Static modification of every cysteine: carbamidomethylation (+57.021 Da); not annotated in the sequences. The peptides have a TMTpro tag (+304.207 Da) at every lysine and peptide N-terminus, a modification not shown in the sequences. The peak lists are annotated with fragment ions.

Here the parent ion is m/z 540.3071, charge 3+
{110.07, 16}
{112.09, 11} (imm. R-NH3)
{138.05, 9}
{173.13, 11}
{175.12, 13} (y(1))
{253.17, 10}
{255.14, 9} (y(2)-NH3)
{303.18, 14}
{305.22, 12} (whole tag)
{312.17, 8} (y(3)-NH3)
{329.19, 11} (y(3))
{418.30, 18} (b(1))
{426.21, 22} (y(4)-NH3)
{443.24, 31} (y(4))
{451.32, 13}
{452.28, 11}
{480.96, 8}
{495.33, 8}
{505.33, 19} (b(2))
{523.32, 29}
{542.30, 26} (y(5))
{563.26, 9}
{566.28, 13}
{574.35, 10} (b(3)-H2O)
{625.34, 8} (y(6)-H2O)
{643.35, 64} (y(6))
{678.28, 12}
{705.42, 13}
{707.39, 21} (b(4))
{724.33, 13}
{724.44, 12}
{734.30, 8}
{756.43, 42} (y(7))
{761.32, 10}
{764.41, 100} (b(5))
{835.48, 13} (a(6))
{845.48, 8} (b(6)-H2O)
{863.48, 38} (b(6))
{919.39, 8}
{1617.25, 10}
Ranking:
  LSSDGVLTVNGPR (very high)
Molecular formula: C63[13C]7H120N18[15N]2O23 | Theoretical neutral mass: 1617.9011 Da | Precursor error: -1.0 ppm | Matched intensity: 67% | Backbone bonds with an ion: 10 of 12 | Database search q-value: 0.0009 | Protein match: Alpha-crystallin B chain (CRYAB, P02511) | Position in protein: 137-149 | Measured neutral mass: 1617.899 Da | Peptide ends: one end was not made by the enzyme

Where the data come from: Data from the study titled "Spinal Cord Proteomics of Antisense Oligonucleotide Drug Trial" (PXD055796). The sample was prepared from Homo sapiens. Conditions of this sample: run type: fraction series; material: spinal cord tissue; extract: high-pH reversed-phase peptide fraction; fraction: 87. Digestion enzyme: trypsin. MS instrument: Orbitrap Astral | fragmentation: HCD.